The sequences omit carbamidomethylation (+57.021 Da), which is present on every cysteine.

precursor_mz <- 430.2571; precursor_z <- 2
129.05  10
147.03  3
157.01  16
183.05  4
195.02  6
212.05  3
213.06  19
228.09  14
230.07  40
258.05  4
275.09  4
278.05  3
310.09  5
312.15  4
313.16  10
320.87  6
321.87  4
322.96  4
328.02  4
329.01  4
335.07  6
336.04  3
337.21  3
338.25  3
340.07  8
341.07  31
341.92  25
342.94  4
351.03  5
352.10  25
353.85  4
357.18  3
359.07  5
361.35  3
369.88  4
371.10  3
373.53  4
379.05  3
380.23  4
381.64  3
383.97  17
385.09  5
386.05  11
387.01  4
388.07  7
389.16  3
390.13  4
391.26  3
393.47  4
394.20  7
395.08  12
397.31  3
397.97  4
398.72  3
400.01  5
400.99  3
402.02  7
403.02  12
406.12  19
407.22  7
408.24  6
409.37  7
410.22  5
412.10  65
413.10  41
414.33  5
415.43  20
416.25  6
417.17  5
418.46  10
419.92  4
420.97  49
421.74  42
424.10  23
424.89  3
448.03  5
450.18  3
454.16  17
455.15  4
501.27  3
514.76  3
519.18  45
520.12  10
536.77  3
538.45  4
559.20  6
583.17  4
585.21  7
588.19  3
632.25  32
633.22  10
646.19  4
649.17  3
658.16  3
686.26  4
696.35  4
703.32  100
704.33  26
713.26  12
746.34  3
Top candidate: GVAIIMQK
How sure: firm
PTMs: none; Elemental formula: C38H70N10O10S; Calculated mass: 858.4997 Da; Mass error: -0.1 ppm; Explained intensity: 44%; Source protein: Probable hypoxanthine oxidase XdhD (xdhD, Q8XD64); Location: 649-656; Protein's organism: Escherichia coli; Neutral mass: 858.500 Da; Stretches of unproven order: G1-V2
Marked peaks:
| m/z | ion |
|---|---|
| 129.05 | a2 or y1-H2O |
| 147.03 | y1 |
| 157.01 | b2 |
| 228.09 | b3 |
| 258.05 | y2-NH3 |
| 275.09 | y2 |
| 313.16 | a4 |
| 341.07 | b4 |
| 352.10 | y6++ |
| 388.07 | y3-H2O |
| 406.12 | y3 |
| 407.22 | y3 isotope |
| 420.97 | parent-H2O++ |
| 454.16 | b5 |
| 455.15 | b5 isotope |
| 519.18 | y4 |
| 520.12 | y4 isotope |
| 585.21 | b6 |
| 632.25 | y5 |
| 633.22 | y5 isotope |
| 686.26 | y6-NH3 |
| 703.32 | y6 |
| 704.33 | y6 isotope |
| 713.26 | b7 |

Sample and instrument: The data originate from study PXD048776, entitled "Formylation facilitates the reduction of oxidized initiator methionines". Species of origin: Escherichia coli. The study asks how formylation or acetylation of initiator methionines affects their oxidation and their enzymatic reduction by methionine sulfoxide reductases. These two runs appear to be in vitro assays of a formylated MobB N-terminal substrate reduced by MsrA or by MsrB. Experimental condition: method: C18 nanoLC, Orbitrap Fusion Lumos, positive mode, DDA CID. Enzyme: trypsin. Precursor fragmentation: CID. Fragment masses are of low resolution, good to about 0.5 m/z.